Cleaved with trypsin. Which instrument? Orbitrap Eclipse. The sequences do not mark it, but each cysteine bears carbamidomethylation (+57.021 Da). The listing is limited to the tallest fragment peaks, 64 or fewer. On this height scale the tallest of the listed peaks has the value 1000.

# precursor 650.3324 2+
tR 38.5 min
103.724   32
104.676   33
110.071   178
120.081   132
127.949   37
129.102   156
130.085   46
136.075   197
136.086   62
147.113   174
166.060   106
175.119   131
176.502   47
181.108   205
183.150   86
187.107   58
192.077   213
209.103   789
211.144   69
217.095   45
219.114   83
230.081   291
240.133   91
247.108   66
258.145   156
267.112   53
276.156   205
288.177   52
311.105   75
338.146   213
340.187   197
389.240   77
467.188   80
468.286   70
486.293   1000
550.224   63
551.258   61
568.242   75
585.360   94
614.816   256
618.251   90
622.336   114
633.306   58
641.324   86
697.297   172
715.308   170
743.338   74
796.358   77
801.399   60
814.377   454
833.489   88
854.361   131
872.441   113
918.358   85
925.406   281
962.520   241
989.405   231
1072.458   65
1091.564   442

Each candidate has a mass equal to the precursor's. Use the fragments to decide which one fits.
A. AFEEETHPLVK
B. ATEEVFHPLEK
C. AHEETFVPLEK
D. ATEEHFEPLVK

Final answer: C, AHEETFVPLEK. Count the b and y ions that match: 3 for A, 6 for B, 14 for C and 5 for D.

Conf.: 99%
Marked peaks: 110.071 = imm H, 120.081 = imm F, 129.102 = y1-H2O, 130.085 = y1-NH3, 147.113 = y1, 181.108 = a2, 183.150 = int PL-CO, 209.103 = b2, 211.144 = int PL, 258.145 = y2-H2O, 276.156 = y2, 338.146 = b3, 340.187 = int PLE, 389.240 = y3, 467.188 = b4, 468.286 = y4-H2O, 486.293 = y4, 550.224 = b5-H2O, 568.242 = b5, 585.360 = y5, 614.816 = y10 2+, 641.324 = precursor-H2O 2+, 697.297 = b6-H2O, 715.308 = b6, 796.358 = b7-H2O, 814.377 = b7, 962.520 = y8, 1091.564 = y9